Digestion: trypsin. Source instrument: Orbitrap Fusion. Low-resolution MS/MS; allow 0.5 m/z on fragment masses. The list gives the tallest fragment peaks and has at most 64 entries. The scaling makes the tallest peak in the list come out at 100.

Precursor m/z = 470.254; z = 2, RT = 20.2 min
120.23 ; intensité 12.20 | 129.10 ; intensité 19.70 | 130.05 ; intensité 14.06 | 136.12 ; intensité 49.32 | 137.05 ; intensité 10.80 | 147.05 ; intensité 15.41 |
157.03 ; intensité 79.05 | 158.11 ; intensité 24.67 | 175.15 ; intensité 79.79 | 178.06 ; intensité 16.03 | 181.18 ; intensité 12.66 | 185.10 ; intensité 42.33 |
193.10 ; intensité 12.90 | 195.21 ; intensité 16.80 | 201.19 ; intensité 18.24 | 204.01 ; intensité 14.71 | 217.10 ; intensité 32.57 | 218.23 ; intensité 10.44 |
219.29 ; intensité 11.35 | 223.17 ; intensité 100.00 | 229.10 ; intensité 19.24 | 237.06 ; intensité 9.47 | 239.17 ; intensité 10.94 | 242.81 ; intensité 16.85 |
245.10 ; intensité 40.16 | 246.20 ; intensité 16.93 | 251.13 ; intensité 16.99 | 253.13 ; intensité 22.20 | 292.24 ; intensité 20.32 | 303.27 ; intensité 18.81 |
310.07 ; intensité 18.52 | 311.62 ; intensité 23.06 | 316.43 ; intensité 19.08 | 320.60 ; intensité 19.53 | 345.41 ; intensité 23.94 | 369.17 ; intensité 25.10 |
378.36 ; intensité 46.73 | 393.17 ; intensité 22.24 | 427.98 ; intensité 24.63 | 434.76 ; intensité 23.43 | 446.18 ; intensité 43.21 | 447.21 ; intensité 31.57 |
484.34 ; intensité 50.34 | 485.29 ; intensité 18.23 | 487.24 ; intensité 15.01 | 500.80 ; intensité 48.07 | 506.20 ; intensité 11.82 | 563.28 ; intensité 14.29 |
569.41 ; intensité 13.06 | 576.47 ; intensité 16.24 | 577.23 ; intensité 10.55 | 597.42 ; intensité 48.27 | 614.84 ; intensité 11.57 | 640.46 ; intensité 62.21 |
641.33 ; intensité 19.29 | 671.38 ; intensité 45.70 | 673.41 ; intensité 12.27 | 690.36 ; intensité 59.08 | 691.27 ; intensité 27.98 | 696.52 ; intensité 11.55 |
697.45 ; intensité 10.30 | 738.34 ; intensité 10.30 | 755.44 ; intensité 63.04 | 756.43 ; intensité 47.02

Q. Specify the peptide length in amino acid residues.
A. The peptide is 9 residues long.

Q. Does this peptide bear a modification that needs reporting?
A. No.

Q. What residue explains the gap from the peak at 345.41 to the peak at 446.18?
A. The difference is 100.77, which corresponds to threonine (T), residue mass 101.05.

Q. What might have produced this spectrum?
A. ALDGHTVAR
Assignment confidence: confident, 99%

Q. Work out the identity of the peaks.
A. 157.03 -> a2 or y1-H2O, 175.15 -> y1, 185.10 -> b2, 292.24 -> y5++, 345.41 -> y3, 378.36 -> y7++, 446.18 -> y4, 640.46 -> y6, 641.33 -> y6 M+1, 755.44 -> y7

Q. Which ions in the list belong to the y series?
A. y1, y3, y4, y5, y6 and y7.